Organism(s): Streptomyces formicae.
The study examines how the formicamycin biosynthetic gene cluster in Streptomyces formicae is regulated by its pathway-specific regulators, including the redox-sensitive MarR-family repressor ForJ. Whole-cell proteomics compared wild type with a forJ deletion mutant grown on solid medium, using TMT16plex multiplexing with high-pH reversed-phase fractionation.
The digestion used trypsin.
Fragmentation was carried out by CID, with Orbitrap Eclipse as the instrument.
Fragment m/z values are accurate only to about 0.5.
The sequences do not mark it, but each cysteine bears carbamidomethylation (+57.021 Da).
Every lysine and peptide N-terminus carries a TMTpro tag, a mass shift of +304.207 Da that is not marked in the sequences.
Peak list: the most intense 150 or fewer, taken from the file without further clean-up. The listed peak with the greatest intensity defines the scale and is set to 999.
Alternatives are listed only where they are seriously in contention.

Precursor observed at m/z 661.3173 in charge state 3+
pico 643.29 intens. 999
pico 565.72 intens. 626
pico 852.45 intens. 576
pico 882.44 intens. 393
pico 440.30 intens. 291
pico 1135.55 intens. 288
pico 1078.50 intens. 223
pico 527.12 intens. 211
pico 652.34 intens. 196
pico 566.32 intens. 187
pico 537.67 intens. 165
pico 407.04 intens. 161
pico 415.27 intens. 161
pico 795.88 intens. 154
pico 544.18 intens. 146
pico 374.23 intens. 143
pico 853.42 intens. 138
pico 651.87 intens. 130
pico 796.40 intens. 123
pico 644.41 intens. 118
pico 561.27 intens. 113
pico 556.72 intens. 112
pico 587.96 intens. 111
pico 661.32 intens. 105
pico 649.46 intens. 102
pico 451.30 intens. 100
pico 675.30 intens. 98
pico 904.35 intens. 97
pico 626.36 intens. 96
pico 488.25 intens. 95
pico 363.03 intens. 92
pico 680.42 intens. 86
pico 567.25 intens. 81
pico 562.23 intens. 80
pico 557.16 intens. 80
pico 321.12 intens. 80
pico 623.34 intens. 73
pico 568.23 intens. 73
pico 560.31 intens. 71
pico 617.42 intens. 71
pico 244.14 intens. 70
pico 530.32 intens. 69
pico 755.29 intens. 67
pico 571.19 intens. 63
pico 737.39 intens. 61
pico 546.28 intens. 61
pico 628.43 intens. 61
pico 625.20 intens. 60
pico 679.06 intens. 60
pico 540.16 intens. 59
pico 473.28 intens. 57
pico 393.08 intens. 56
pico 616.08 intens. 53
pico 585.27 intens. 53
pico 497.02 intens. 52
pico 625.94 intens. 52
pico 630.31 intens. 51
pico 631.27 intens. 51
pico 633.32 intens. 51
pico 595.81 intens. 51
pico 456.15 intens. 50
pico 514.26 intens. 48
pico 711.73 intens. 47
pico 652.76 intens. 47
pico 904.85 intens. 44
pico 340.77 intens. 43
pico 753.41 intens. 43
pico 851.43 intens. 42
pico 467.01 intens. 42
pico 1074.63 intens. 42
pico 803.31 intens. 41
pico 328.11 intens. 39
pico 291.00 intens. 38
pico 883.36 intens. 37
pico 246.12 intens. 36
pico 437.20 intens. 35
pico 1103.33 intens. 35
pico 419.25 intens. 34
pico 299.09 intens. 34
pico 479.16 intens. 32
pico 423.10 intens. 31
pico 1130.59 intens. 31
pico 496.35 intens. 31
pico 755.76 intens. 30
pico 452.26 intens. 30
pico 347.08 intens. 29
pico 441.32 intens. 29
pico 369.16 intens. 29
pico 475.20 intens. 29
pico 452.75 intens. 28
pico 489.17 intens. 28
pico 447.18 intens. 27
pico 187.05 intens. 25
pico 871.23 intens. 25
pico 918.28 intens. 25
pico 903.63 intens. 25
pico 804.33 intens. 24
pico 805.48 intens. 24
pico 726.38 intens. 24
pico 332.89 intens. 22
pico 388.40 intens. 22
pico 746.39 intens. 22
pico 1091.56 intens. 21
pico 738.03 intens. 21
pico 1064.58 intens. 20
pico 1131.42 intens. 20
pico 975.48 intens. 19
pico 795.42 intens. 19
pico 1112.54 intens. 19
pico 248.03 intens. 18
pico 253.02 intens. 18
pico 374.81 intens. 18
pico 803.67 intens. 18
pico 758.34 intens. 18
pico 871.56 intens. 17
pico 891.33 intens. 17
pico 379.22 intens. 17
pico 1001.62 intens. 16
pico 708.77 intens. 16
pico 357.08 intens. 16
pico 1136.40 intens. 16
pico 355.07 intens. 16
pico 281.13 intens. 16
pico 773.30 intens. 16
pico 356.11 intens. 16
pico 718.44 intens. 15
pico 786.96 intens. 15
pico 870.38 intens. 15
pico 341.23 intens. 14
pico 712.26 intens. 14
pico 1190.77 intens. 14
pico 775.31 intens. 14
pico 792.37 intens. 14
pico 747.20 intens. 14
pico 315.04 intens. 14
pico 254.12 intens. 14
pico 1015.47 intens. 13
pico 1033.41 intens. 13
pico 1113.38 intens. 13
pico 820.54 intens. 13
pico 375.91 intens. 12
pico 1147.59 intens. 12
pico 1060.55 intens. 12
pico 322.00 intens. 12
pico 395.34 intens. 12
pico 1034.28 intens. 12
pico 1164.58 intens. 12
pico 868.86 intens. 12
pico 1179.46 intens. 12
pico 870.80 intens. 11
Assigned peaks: y2 (246.12), y3 (374.23), y4 (473.28), y5 (560.31), y6 (675.30), y7 (803.31), y8 (918.28), y10 (1130.59), y10 2+ (565.72), y11 2+ (623.34), y12 2+ (651.87), b3 (680.42), b4 (737.39), b5 (852.45), b14 2+ (904.35), y10-H2O 2+ (556.72), b12-H2O 2+ (795.88), b5 isotope (853.42), y10 isotope (1131.42)
Proposed peptide: DFLGDPDDQDSVQAR
ID confidence: almost certain
Could also be: none close
PTMs: only the fixed ones
Error: -2.5 ppm
Share of listed intensity explained: 24%
Source protein: Siderophore biosynthesis non-ribosomal peptide synthetase modules (KY5_0291, A0A291Q0P4)
Position in protein: 177-191
Order taken from the database: D1-L3, P6-D7